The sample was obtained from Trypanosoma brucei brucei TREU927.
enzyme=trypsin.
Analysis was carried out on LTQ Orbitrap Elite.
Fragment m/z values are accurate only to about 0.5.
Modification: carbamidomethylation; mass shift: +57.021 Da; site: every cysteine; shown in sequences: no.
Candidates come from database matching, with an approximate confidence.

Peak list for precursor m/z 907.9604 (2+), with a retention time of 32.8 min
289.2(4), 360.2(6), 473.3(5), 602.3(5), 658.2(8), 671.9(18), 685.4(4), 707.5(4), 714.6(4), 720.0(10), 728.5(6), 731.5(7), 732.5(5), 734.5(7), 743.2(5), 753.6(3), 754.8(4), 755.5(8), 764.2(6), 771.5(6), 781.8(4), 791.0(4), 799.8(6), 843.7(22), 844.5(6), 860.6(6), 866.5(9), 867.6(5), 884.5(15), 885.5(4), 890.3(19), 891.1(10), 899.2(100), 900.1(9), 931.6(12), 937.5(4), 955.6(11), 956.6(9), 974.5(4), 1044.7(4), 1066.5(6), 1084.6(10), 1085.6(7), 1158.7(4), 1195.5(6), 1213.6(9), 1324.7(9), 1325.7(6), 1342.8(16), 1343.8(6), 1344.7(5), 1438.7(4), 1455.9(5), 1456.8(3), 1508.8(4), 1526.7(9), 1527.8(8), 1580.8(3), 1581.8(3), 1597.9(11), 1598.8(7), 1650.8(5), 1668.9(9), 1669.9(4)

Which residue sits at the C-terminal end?
Lysine, symbol K.

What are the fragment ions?
289.2 is y3, 360.2 is y4, 473.3 is y5, 602.3 is y6, 731.5 is y7, 860.6 is y8, 931.6 is y9, 1044.7 is y10, 843.7 is y15^2, 658.2 is b5, 771.5 is b6, 884.5 is b7, 955.6 is b8, 1084.6 is b9, 1213.6 is b10, 1342.8 is b11, 671.9 is b11^2, 1526.7 is b13, 1597.9 is b14, 1668.9 is b15, 866.5 is b7-H2O, 937.5 is b8-H2O, 1066.5 is b9-H2O, 1195.5 is b10-H2O, 1324.7 is b11-H2O, 1438.7 is b12-NH3, 1508.8 is b13-H2O, 1580.8 is b14-NH3, 1650.8 is b15-H2O, 899.2 is parent-H2O^2, 885.5 is b7 M+1, 1085.6 is b9 M+1, 1343.8 is b11 M+1, 1527.8 is b13 M+1, 1581.8 is b14-NH3 M+1, 1598.8 is b14 M+1, 1669.9 is b15 M+1

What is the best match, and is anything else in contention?
1. ERENELLAEEELAAAK | 0.99